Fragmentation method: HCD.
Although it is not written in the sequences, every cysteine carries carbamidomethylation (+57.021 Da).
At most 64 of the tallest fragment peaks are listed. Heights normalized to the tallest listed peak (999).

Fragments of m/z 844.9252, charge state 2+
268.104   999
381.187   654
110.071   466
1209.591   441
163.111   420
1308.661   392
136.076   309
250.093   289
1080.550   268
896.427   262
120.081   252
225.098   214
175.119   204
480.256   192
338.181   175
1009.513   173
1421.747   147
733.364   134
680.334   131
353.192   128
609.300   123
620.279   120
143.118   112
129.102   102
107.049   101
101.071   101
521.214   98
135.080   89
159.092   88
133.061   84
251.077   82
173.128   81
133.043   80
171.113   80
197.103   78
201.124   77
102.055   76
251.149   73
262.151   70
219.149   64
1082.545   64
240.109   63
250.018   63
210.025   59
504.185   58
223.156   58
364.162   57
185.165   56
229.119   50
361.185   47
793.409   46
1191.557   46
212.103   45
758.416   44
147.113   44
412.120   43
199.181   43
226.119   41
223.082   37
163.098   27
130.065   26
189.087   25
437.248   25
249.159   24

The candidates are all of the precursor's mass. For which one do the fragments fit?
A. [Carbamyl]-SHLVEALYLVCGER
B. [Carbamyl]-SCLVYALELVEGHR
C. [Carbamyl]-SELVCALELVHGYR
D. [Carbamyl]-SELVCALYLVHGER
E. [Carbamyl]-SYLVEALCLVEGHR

Choose A, [Carbamyl]-SHLVEALYLVCGER. b and y ion matches: 16 for A, 1 for B, 3 for C, 3 for D and 1 for E.

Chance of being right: 0.99
Ion assignments: 102.06 = Imm-E, 110.07 = Imm-H, 133.04 = Imm-C(cam), 136.08 = Imm-Y, 175.12 = y1+, 201.12 = int. VE-CO, 223.16 = int. HL-CO, 229.12 = int. VE, 240.11 = a2+, 250.09 = b2-H2O+, 251.15 = int. HL, 268.10 = b2+, 353.19 = a3+, 361.19 = y3+, 381.19 = b3+, 480.26 = b4+, 504.19 = y4-NH3+, 521.21 = y4+, 609.30 = b5+, 620.28 = y5+, 680.33 = b6+, 733.36 = y6+, 896.43 = y7+, 1009.51 = y8+, 1080.55 = y9+, 1209.59 = y10+, 1308.66 = y11+, 1421.75 = y12+